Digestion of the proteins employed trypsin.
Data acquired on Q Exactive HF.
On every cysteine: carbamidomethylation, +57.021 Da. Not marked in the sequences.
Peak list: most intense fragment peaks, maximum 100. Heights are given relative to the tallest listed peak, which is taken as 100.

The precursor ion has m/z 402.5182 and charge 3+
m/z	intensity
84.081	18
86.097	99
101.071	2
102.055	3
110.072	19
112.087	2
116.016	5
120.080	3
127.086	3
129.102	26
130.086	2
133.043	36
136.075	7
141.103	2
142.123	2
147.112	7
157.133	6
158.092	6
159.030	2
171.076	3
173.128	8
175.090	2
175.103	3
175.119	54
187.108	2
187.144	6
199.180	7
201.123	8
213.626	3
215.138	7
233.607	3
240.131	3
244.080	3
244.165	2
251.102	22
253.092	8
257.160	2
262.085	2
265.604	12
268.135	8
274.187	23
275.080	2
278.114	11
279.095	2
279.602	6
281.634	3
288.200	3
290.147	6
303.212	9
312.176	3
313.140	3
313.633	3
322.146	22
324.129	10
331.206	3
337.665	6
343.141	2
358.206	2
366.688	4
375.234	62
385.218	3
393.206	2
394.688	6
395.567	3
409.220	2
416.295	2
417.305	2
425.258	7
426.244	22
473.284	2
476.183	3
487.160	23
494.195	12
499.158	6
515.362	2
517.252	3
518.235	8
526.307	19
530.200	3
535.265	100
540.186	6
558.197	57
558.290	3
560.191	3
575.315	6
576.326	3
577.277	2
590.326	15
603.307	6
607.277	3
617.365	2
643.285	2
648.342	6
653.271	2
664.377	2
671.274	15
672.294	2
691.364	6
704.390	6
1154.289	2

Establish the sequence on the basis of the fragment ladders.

Given a precursor m/z of 402.5182 and a charge of 3+, the neutral mass equals 1204.533 Da.

y series, C-terminal end first, starting from the mass of water plus a proton (19.018):
y1 175.119: +156.101 = R
y2 274.187: +99.068 = V
y3 375.234: +101.047 = T
y4 535.265: +160.031 = C(+57.02)
y5 648.342: +113.077 = L/I
Whole peptide (MH+) minus the last y ion: 557.20 = residues not identified by this step

b series, N-terminal residue first, counted from a proton (1.007):
b 487.160: +486.153 = residues not identified by this step
b 558.197: +71.037 = A
b 671.274: +113.077 = L/I

So far the sequence reads {486.153}ALCTVR, with masses in place of the unread parts. Each L may be isoleucine.

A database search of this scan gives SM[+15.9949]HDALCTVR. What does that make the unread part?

486.153 Da is SM[+15.9949]HD, whose residues add up to 486.153.
Whole peptide: calculated 1204.533 Da, measured 1204.533.

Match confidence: very strong
Fragment ions: Imm-L/I 86.10; Imm-H 110.07; Imm-R-NH3 112.09; Imm-C(cam) 133.04; y1-NH3 158.09; b2-CH4SO 171.08; int(TV-CO) 173.13; y1 175.12; int(TV) 201.12; b4++ 244.08; int(HD) 253.09; y2-NH3 257.16; int(CT) 262.09; y4++ 268.14; y2 274.19; b5++ 279.60; int(HDA) 324.13; y3-NH3 358.21; y3 375.23; b4 487.16; b5-CH4SO 494.20; y4-H2O 517.25; y4-NH3 518.24; a5 530.20; y4 535.27; b5-H2O 540.19; b5 558.20; a6 643.29; y5 648.34; b6-H2O 653.27; b6 671.27